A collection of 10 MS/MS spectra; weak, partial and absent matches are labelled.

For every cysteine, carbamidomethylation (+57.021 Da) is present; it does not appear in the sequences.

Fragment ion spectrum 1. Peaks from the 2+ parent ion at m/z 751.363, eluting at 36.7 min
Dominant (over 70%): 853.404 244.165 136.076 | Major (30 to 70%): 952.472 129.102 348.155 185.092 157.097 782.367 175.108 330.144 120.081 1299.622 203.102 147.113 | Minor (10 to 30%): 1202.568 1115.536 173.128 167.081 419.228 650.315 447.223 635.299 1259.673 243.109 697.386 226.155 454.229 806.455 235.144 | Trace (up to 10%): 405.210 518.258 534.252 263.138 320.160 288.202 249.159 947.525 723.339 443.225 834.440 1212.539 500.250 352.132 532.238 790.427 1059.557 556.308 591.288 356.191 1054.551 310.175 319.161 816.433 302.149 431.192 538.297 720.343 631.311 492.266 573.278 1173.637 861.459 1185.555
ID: TTPSYVAFTETER
Conf.: very strong, 99%
Assigned peaks:
mz,ion
405.210,y3
534.252,y4
635.299,y5
782.367,y6
853.404,y7
952.472,y8
1115.536,y9
1202.568,y10
1299.622,y11
650.315,y11^2+
203.102,b2
185.092,b2-18
532.238,b5-18
631.311,b6-18
175.108,a2
235.144,int. YV-28
263.138,int. YV
302.149,int. AFT-18
320.160,int. AFT
330.144,int. PSY-18
348.155,int. PSY
419.228,int. VAFT
447.223,int. PSYV
518.258,int. PSYVA
120.081,Imm-F
136.076,Imm-Y

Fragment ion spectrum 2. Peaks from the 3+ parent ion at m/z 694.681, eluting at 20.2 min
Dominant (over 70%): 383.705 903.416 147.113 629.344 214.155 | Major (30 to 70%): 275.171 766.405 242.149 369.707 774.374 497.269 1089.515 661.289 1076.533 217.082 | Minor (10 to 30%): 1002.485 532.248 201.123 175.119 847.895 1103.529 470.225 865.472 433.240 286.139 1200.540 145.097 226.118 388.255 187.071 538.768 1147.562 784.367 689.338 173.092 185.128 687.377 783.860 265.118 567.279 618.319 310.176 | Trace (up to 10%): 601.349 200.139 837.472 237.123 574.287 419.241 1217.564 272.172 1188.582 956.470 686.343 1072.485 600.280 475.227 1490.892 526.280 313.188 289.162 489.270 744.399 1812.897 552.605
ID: MREIVHVQGGQCGNQIGAK
Conf.: very strong, 99%
Assigned peaks:
mz,ion
147.113,y1
275.171,y3
388.255,y4
687.377,y7
1089.515,y11
1217.564,y12
629.344,b5
766.405,b6
383.705,b6^2+
865.472,b7
433.240,b7^2+
497.269,b8^2+
618.319,b11^2+
783.860,b14^2+
847.895,b15^2+
200.139,y2-18
201.123,y2-17
1072.485,y11-17
1200.540,y12-17
601.349,a5
837.472,a7
214.155,int. QI-28
242.149,int. QI
784.367,b14^2+ iso1

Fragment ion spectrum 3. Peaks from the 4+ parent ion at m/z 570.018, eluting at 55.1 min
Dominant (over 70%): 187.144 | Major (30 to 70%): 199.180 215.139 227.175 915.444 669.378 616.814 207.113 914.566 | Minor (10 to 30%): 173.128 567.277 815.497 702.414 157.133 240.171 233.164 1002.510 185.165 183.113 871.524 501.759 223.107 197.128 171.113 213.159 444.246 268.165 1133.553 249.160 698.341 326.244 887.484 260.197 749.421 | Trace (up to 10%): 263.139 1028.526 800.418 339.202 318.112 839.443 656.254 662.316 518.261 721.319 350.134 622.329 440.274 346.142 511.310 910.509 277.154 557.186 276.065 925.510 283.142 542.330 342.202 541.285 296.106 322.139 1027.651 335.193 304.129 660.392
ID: TLASYADCYVMDAFGTAHRK
Conf.: strong, 90%
Assigned peaks:
mz,ion
440.274,y3
511.310,y4
669.378,y6
335.193,y6^2+
887.484,y8
444.246,y8^2+
1002.510,y9
501.759,y9^2+
1133.553,y10
567.277,y10^2+
616.814,y11^2+
698.341,y12^2+
215.139,b2
197.128,b2-18
268.165,b3-18
518.261,b5-18
187.144,a2
304.129,int. ASY-18
318.112,int. MDA
322.139,int. ASY
346.142,int. VMD
350.134,int. YAD

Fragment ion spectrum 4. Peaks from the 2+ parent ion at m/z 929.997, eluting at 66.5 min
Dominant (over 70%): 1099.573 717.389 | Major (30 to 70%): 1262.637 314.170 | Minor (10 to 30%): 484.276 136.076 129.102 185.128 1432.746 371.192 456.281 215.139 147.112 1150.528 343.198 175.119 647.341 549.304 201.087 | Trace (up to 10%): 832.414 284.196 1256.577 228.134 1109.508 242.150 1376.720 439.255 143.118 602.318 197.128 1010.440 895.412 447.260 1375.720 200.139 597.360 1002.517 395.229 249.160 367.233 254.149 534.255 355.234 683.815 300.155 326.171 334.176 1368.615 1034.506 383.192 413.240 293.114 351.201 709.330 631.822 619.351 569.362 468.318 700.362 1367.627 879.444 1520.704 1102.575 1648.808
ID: IAELGIYPAVDPLGSTSR
Conf.: very strong, 99%
Assigned peaks:
mz,ion
175.119,y1
717.389,y7
832.414,y8
1002.517,y10
1099.573,y11
1262.637,y12
631.822,y12^2+
1375.720,y13
1432.746,y14
185.128,b2
314.170,b3
484.276,b5
597.360,b6
700.362,y7-17
456.281,a5
569.362,a6
201.087,int. AE
284.196,int. LGI
300.155,int. ELG
326.171,int. DPL
334.176,int. GIY
371.192,int. AELG
383.192,int. PAVD
413.240,int. ELGI
447.260,int. LGIY
136.076,Imm-Y
1376.720,y13 iso1

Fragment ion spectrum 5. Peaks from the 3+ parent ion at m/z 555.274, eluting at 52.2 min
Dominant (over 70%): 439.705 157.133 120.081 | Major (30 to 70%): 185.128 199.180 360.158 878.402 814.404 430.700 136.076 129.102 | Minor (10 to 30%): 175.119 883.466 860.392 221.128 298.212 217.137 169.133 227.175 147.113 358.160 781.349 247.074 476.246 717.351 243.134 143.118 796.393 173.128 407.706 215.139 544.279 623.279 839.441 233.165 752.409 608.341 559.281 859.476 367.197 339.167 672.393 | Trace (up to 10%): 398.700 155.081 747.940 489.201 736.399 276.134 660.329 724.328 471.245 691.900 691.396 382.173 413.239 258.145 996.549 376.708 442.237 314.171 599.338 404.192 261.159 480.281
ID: AILMDLEPGTM[+15.9949]DSVR
Conf.: very strong, 99%
Assigned peaks:
mz,ion
175.119,y1
476.246,y4
623.279,y5
724.328,y6
781.349,y7
878.402,y8
439.705,y8^2+
185.128,b2
298.212,b3
544.279,b5
883.466,b8
559.281,y5-64
660.329,y6-64
717.351,y7-64
382.173,y7-18^2+
814.404,y8-64
860.392,y8-18
407.706,y8-64^2+
430.700,y8-18^2+
157.133,a2
358.160,int. DLE
360.158,int. LMD
489.201,int. MDLE

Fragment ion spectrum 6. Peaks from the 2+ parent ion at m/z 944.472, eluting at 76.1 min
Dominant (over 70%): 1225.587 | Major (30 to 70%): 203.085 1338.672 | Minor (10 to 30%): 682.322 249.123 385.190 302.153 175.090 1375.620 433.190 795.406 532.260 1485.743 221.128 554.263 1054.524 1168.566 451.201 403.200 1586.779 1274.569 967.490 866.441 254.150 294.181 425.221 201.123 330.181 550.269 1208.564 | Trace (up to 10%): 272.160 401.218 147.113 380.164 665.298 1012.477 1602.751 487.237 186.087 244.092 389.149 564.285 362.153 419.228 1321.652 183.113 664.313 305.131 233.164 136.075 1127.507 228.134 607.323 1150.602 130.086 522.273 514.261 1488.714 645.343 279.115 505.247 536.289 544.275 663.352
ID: MAVTFIGNSTAIQEMFK
Conf.: very strong, 99%
Assigned peaks:
mz,ion
147.113,y1
294.181,y2
425.221,y3
554.263,y4
682.322,y5
795.406,y6
866.441,y7
967.490,y8
1054.524,y9
1168.566,y10
1225.587,y11
1338.672,y12
1485.743,y13
1586.779,y14
203.085,b2
302.153,b3
403.200,b4
550.269,b5
663.352,b6
130.086,y1-17
664.313,y5-18
665.298,y5-17
1208.564,y11-17
1321.652,y12-17
385.190,b4-18
532.260,b5-18
645.343,b6-18
175.090,a2
522.273,a5
183.113,int. VT-18
201.123,int. VT
221.128,int. TF-28
249.123,int. TF
254.150,int. AVT-18
272.160,int. AVT
279.115,int. MF
389.149,int. QEM
419.228,int. AVTF

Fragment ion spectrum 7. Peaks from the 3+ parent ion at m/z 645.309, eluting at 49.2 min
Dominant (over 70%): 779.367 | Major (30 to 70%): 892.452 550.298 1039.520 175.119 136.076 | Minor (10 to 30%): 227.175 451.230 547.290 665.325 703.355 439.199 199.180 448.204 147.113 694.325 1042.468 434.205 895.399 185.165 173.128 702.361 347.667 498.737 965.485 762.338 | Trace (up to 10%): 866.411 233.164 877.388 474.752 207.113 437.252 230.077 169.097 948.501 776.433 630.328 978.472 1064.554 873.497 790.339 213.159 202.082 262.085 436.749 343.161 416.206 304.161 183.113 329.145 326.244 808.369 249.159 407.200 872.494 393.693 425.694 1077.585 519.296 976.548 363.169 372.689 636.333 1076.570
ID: KSM[+15.9949]NIMSSFVNDLFER
Conf.: moderate, 65%
Competing matches: KSMNIM[+15.9949]SSFVNDLFER [very weak, 25%]; something unlisted [very weak, 10%]
Assigned peaks (first sequence):
mz,ion
175.119,y1
304.161,y2
451.230,y3
892.452,y7
1039.520,y8
363.169,b3
808.369,b7
895.399,b8
448.204,b8^2+
1042.468,b9
434.205,y3-17
547.290,y4-17
877.388,b8-18
439.199,b8-18^2+
978.472,b9-64
329.145,int. VND
343.161,int. NDL

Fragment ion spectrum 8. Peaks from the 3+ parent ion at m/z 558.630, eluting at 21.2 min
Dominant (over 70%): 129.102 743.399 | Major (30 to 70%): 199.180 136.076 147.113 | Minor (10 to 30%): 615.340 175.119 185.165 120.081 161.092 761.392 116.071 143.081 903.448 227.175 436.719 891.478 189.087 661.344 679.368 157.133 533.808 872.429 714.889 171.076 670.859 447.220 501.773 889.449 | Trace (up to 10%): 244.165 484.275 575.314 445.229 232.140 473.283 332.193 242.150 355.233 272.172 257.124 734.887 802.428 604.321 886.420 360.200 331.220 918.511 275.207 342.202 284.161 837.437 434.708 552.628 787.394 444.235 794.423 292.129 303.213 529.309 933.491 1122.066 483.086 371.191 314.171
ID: STGAQYVILGHSERR
Conf.: very strong, 99%
Assigned peaks:
mz,ion
175.119,y1
331.220,y2
371.191,y6^2+
484.275,y8^2+
533.808,y9^2+
615.340,y10^2+
679.368,y11^2+
714.889,y12^2+
743.399,y13^2+
189.087,b2
837.437,y7-17
670.859,y11-17^2+
734.887,y13-17^2+
171.076,b2-18
161.092,a2
552.628,precursor-18^3+
257.124,int. GAQ
136.076,Imm-Y

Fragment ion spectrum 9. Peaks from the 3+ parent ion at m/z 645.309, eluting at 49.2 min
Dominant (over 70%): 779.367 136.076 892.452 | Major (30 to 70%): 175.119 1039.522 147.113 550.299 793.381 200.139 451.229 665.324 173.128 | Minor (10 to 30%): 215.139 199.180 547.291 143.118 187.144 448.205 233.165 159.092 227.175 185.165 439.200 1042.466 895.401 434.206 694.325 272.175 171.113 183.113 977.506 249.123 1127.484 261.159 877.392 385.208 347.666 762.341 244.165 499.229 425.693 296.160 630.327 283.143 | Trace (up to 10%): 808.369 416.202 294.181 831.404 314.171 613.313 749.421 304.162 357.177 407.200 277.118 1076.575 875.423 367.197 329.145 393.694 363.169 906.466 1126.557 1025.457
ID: KSM[+15.9949]NIMSSFVNDLFER
Conf.: moderate, 70%
Competing matches: KSMNIM[+15.9949]SSFVNDLFER [very weak, 25%]
Assigned peaks (first sequence):
mz,ion
175.119,y1
304.162,y2
451.229,y3
793.381,y6
892.452,y7
1039.522,y8
1126.557,y9
363.169,b3
808.369,b7
895.401,b8
448.205,b8^2+
1042.466,b9
434.206,y3-17
547.291,y4-17
875.423,y7-17
831.404,b8-64
877.392,b8-18
439.200,b8-18^2+
329.145,int. VND

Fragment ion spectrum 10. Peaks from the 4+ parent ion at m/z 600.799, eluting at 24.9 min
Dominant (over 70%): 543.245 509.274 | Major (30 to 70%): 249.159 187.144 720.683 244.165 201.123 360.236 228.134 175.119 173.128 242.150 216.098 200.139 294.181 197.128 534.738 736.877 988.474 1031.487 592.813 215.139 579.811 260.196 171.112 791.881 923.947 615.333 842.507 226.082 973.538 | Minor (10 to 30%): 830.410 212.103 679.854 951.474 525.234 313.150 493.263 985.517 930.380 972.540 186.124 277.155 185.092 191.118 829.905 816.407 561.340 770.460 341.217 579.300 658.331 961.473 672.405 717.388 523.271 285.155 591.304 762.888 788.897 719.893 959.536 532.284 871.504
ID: AAVPSGASTGENEALELRDGDKGR
Conf.: very strong, 99%
Assigned peaks:
mz,ion
175.119,y1
360.236,y3
532.284,y5
523.271,y9^2+
579.811,y10^2+
615.333,y11^2+
679.854,y12^2+
736.877,y13^2+
829.905,y15^2+
923.947,y17^2+
1031.487,y20^2+
242.150,b3
830.410,y15^2+ iso1

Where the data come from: The digesting enzyme was trypsin. Spectrometer: Q Exactive HF.